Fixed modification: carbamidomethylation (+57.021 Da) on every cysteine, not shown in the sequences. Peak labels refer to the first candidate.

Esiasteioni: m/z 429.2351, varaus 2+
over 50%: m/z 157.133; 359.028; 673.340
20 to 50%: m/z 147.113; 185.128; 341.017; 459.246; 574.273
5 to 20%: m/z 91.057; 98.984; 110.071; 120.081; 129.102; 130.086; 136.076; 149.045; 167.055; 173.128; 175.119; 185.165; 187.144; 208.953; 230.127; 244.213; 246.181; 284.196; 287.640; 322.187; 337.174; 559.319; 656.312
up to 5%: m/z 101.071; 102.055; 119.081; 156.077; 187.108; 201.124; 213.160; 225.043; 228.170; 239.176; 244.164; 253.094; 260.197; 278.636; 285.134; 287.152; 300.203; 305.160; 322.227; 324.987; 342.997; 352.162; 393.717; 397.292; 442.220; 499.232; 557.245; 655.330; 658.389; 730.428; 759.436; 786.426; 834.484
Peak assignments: 175.119 y1, 322.187 y2, 459.246 y3, 574.273 y4, 287.640 y4 2+, 673.340 y5, 337.174 y5 2+, 786.426 y6, 393.717 y6 2+, 185.128 b2, 284.196 b3, 305.160 y2-NH3, 442.220 y3-NH3, 557.245 y4-NH3, 278.636 y4-H2O 2+, 655.330 y5-H2O, 656.312 y5-NH3, 157.133 a2, 185.165 int(IV-CO), 213.160 int(IV), 253.094 int(DH), 285.134 int(HF), 352.162 int(VDH), 499.232 int(VDHF), 110.071 imm H, 120.081 imm F
Peptide matches:
#1 AIVDHFR, almost certain
Elemental formula: C39H60N12O10
Share of listed intensity explained: 56%
Residues the ladder does not order: none

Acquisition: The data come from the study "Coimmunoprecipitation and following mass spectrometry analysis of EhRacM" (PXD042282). Sample origin: Entamoeba histolytica HM-1:IMSS. Sample details: strain: HM-1:IMSS; material: trophozoites; genotype: empty vector (pEhEx-HA mock); treatment: DSP crosslinking; medium: BIS medium; extract: anti-HA co-immunoprecipitation eluate. Cleaved with trypsin. The mass spectrometer was Orbitrap Fusion Lumos.